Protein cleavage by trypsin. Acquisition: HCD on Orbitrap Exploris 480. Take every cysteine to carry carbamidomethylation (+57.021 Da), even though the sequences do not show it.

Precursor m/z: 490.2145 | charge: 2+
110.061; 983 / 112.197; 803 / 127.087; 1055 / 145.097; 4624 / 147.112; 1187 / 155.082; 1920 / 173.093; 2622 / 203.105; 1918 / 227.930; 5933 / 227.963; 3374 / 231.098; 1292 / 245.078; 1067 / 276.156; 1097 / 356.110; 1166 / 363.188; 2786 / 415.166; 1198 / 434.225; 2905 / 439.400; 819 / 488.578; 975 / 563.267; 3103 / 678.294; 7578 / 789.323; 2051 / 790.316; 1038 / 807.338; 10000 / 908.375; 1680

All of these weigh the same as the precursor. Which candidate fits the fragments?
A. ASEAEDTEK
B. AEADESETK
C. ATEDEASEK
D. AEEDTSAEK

ATEDEASEK, labeled C.

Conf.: 0.99
What each peak is: 145.097 = a2; 147.112 = y1; 155.082 = b2-18; 173.093 = b2; 203.105 = internal-TE-28; 231.098 = internal-TE; 245.078 = internal-ED; 276.156 = y2; 363.188 = y3; 434.225 = y4; 563.267 = y5; 678.294 = y6; 789.323 = y7-18; 790.316 = y7-17; 807.338 = y7